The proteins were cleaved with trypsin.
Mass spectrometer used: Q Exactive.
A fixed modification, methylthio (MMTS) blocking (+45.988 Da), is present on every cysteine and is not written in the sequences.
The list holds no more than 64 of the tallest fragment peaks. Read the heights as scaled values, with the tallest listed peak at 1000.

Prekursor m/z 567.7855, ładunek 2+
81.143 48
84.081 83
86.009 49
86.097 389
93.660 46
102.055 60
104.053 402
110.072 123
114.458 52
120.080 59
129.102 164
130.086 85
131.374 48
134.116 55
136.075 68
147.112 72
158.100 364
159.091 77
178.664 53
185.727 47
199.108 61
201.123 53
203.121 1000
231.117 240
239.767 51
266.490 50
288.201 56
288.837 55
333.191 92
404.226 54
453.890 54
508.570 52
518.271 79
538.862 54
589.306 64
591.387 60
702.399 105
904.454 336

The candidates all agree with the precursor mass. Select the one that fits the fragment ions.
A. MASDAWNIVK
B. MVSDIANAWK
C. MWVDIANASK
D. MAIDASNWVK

Best fit: B

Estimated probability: 0.99
Assignments:
147.112  y1
333.191  y2
404.226  y3
518.271  y4
589.306  y5
702.399  y6
904.454  y8
231.117  b2
129.102  y1-18
130.086  y1-17
203.121  a2
84.081  immonium K-17
86.097  immonium L/I
104.053  immonium M
159.091  immonium W